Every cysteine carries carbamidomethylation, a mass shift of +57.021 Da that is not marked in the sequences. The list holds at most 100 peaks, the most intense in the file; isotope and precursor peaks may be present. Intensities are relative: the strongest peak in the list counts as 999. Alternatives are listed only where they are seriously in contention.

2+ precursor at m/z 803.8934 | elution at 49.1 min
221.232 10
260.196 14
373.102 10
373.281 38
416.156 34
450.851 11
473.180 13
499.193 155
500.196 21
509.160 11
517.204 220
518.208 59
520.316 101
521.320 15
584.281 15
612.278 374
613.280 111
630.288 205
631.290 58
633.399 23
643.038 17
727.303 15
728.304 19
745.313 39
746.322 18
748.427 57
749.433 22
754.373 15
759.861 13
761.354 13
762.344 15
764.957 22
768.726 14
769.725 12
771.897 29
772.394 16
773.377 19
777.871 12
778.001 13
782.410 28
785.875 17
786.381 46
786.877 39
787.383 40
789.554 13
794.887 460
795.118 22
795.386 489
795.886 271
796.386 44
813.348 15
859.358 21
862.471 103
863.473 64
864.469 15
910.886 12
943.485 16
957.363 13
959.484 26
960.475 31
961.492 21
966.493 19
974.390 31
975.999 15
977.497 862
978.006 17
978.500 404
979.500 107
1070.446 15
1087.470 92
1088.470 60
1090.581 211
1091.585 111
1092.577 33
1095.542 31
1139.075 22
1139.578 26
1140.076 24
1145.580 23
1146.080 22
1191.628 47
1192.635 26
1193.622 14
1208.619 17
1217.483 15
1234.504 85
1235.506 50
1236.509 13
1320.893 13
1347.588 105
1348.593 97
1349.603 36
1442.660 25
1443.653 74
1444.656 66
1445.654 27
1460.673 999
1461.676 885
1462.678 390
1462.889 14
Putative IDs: {"DLGCALNDIDM(ox)LLK": "85%", "DLGCALNDDIM(ox)LLK": "10%", "DLGCALDNIDM(ox)LLK": "5%"}
Mods: oxidation on M11 | Calculated mass: 1605.7742 Da | Mass error: -1.2 ppm | Matched intensity: 86% | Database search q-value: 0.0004 | Taxon: Staphylococcus aureus | Precursor neutral mass: 1605.772 Da | Residues the ladder does not order: D1-A5, N7-D8, I9-D10
Matched peaks (best match):
  1460.67 b13
  1461.68 b13 13C
  977.50 y8
  795.39 prec-NH3++
  794.89 prec-H2O++
  978.50 y8 13C
  1462.68 b13 13C2
  612.28 b6-H2O
  795.89 prec-NH3++ 13C
  517.20 b5
  1090.58 y9
  630.29 b6
  499.19 b5-H2O
  1091.59 y9 13C
  613.28 b6-H2O 13C
  979.50 y8 13C2
  1347.59 b12
  520.32 y4
  1348.59 b12 13C
  1087.47 b10
  1234.50 b11
  1443.65 b13-NH3
  1444.66 b13-NH3 13C
  1088.47 b10 13C
  518.21 b5 13C
  631.29 b6 13C
  748.43 y6
  1235.51 b11 13C
  796.39 prec-NH3++ 13C2
  373.28 y3
  1349.60 b12 13C2
  960.48 y8-NH3
  771.90 prec-CH4SO++
  1445.65 b13-NH3 13C2
  959.48 y8-H2O
  1442.66 b13-H2O
  749.43 y6 13C
  859.36 b8
  500.20 b5-H2O 13C
  772.39 prec-CH4SO++ 13C
  1070.45 b10-NH3
  1217.48 b11-NH3
  521.32 y4 13C
  727.30 b7-NH3
  260.20 y2
  1236.51 b11 13C2

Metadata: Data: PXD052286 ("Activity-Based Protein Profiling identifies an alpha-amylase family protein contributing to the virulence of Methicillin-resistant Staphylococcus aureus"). Species of origin: Staphylococcus aureus. Sample details: strain: USA300 JE2; material: cells; medium: tryptic soy agar with 100 mM MgCl2; time: 24 h growth; extract: streptavidin enrichment of probe-labelled proteins. The protein sample was treated with trypsin for digestion. Recorded with CID fragmentation (instrument: LTQ Orbitrap).